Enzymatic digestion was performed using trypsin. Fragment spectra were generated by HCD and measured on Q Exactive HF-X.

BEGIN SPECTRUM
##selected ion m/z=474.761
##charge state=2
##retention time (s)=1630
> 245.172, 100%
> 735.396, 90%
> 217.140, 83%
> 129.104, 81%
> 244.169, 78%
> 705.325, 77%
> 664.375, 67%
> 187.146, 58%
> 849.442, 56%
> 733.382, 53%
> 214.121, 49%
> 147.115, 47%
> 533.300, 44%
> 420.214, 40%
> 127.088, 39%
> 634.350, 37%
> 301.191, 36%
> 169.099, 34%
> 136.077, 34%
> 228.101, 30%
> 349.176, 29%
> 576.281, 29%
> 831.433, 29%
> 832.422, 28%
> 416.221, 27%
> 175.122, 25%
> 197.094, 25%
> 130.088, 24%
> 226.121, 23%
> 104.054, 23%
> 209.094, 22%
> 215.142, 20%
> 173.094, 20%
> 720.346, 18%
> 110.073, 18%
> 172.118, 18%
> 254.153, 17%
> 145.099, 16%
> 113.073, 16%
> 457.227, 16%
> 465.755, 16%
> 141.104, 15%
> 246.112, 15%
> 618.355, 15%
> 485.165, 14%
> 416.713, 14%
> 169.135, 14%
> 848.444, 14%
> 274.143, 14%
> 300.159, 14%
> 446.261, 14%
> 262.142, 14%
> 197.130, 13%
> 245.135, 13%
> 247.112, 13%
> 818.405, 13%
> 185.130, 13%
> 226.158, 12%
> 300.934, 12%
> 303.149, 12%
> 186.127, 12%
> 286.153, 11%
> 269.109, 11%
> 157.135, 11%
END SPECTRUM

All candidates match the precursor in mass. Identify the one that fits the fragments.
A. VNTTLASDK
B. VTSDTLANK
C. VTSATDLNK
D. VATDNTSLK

A, which is VNTTLASDK.

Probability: 99%
Ions assigned:
y1-H2O+: 129.104
y1-NH3+: 130.088
y1+: 147.115
a2+: 186.127
b2-NH3+: 197.094
b2+: 214.121
y2+: 262.142
y3+: 349.176
b4+: 416.221
y8-NH3++: 416.713
y4+: 420.214
p-H2O++: 465.755
y5+: 533.300
y6+: 634.350
y7+: 735.396
y8-H2O+: 831.433
y8-NH3+: 832.422
y8+: 849.442